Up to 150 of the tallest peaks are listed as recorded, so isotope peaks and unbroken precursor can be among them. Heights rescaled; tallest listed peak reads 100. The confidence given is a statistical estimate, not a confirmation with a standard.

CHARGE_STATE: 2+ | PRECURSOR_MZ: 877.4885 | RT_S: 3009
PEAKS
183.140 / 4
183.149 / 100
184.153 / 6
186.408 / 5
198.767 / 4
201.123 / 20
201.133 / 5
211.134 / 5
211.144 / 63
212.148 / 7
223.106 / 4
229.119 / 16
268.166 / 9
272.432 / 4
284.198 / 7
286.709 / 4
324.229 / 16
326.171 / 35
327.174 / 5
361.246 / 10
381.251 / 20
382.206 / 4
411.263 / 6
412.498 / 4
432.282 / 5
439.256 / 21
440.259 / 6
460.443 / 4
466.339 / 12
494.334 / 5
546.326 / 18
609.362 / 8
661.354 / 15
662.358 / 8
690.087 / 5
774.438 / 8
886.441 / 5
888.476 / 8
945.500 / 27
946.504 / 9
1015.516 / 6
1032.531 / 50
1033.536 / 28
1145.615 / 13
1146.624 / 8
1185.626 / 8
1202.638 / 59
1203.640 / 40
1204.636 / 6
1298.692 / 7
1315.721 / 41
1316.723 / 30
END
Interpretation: DIPILGLSGNLDNATLK 0.99
Molecular formula: C77H132N20O26; Calculated monoisotopic mass: 1752.9622 Da; Intensity explained: 89%; Species: Chlorobaculum tepidum
Matched peaks: IP-CO internal (183.15), IP internal (211.14), y12 (1202.64), y10 (1032.53), y13 (1315.72), y12 iso1 (1203.64), b3 (326.17), y13 iso1 (1316.72), y10 iso1 (1033.54), y9 (945.50), b4 (439.26), a2 (201.12), PILG internal (381.25), y5 (546.33), IPI internal (324.23), b2 (229.12), y6 (661.35), y11 (1145.62), y3 (361.25), y9 iso1 (946.50), y8 (888.48), b6 (609.36), y11 iso1 (1146.62), y6 iso1 (662.36), y7 (774.44), IP internal iso1 (212.15), y13-NH3 (1298.69), ILG internal (284.20), IP-CO internal iso1 (184.15), b4 iso1 (440.26), y12 iso2 (1204.64), a4 (411.26), PILGL internal (494.33), b3 iso1 (327.17), y4 (432.28)

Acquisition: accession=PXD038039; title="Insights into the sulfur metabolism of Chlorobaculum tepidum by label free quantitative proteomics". The sample comes from Chlorobaculum tepidum TLS. The sample: material: extracellular sulfur globules; time: 40 hours post incubation. Digestion: trypsin. Fragmented using HCD.